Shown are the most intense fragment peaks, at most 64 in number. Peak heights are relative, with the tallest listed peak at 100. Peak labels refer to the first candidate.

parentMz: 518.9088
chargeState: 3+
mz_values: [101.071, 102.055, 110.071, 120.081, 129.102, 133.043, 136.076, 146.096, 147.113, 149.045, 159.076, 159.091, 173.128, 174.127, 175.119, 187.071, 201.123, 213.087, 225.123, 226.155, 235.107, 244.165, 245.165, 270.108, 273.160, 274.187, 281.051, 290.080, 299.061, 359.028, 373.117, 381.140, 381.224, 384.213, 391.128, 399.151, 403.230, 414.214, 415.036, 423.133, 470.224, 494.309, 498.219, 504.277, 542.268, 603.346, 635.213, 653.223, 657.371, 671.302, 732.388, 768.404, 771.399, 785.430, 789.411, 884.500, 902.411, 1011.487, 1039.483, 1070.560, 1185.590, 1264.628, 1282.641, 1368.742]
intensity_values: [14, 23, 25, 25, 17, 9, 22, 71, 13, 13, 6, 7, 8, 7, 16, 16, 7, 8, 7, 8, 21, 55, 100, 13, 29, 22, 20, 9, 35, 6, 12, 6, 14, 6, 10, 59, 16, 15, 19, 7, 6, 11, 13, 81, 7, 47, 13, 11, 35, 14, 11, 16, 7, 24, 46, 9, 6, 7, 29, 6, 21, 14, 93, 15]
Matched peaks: 175.119 (y1+ +R), 274.187 (y2+ +V), 403.230 (y3+ +E), 504.277 (y4+ +T), 603.346 (y5+ +V), 732.388 (y6+ +E), 789.411 (y7+ +G), 423.133 (b3+ +DFC[+57.0215]), 653.223 (b5+ +ET), 771.399 (y7-H2O+), 635.213 (b5-H2O+), 235.107 (a2+), 373.117 (int(C[+57.0215]ET-H2O)), 391.128 (int(C[+57.0215]ET)), 102.055 (immonium E), 120.081 (immonium F), 133.043 (immonium C(cam))
Assignment: DFC[+57.0215]ETIGEVTEVR (0.99)
Modified residues: carbamidomethylation on C3
Chemical formula: C65H103N17O25S
Theoretical neutral mass: 1553.7032 Da
Mass error: +0.9 ppm
Matched intensity: 28%
Backbone bonds with an ion: 9 of 12
Measured neutral mass: 1553.705 Da
Order not fixed by the main ion series: D1-C3, E4-T5

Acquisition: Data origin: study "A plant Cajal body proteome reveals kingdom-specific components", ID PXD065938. Sample source (organism): Nicotiana benthamiana. Recorded for this sample: material: leaf nuclear fractions and isolated Cajal bodies; extract: fluorescence-activated sorted nuclei and particles, crosslink reversed; method: label-free, Orbitrap Exploris 480, top20 HCD; pooled peak list. Proteins were proteolysed with trypsin. The software merged each recognised isotope cluster into one peak at charge 1.